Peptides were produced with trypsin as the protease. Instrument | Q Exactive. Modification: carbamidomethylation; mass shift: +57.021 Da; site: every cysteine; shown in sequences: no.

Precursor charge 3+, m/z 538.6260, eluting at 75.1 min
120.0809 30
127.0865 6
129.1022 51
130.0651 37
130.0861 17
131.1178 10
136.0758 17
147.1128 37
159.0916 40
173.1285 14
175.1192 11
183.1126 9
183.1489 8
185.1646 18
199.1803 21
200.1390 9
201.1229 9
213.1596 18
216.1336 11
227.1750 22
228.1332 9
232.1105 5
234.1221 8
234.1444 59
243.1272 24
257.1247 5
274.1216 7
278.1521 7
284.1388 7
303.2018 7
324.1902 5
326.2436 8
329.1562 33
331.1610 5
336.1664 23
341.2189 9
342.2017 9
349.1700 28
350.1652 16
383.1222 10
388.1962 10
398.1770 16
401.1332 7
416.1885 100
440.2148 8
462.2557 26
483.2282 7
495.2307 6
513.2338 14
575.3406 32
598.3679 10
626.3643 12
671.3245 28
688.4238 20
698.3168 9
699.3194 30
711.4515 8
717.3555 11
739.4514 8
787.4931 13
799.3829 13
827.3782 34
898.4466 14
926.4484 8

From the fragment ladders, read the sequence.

Precursor (3+) at m/z 538.6260: neutral mass 1612.856 Da.

The y ions, taken from the C-terminus, build up from water plus a proton (19.018):
y1 147.1128: +128.0950 = K
y2 234.1444: +87.0316 = S
y3 349.1700: +115.0256 = D
y4 462.2557: +113.0857 = L/I
y5 575.3406: +113.0849 = L/I
y6 688.4238: +113.0832 = L/I
y7 787.4931: +99.0693 = V
From the final y ion to the full peptide (MH+): 826.37 = an unassigned stretch

We read the b series from the N-terminus, starting from a proton (1.007):
b? 329.1562: +328.1489 = an unassigned stretch
b? 416.1885: +87.0323 = S
b? 699.3194: +283.1309 = a mass that would fit P + W
b? 827.3782: +128.0588 = Q
b? 926.4484: +99.0702 = V

So far the sequence reads [328.1489 Da]S[283.1309 Da]QVLLLDSK, with masses in place of the unread parts. Any L could be I.

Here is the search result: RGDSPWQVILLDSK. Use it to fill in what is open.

- RGD: calculated 328.150, observed 328.1489
- PW: calculated 283.132, observed 283.1309
Peptide mass: 1612.857 Da (calculated).

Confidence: very high
Peak assignments:
| m/z | ion |
|---|---|
| 147.1128 | y1 +K |
| 234.1444 | y2 +S |
| 349.1700 | y3 +D |
| 462.2557 | y4 +L |
| 575.3406 | y5 +L |
| 688.4238 | y6 +I |
| 787.4931 | y7 +V |
| 329.1562 | b3 +RGD |
| 416.1885 | b4 +S |
| 257.1247 | b5(2+) +P |
| 699.3194 | b6 +W |
| 350.1652 | b6(2+) |
| 827.3782 | b7 +Q |
| 926.4484 | b8 +V |
| 129.1022 | y1-H2O |
| 130.0861 | y1-NH3 |
| 216.1336 | y2-H2O |
| 331.1610 | y3-H2O |
| 398.1770 | b4-H2O |
| 495.2307 | b5-H2O |
| 388.1962 | a4 |
| 671.3245 | a6 |
| 799.3829 | a7 |
| 898.4466 | a8 |
| 185.1646 | VI-CO internal |
| 199.1803 | IL-CO internal |
| 200.1390 | QV-CO internal |
| 213.1596 | VI internal |
| 227.1750 | IL internal |
| 228.1332 | QV internal |
| 284.1388 | PW internal |
| 326.2436 | VIL internal |
| 341.2189 | QVI internal |
| 342.2017 | LLD internal |
| 159.0916 | W immonium |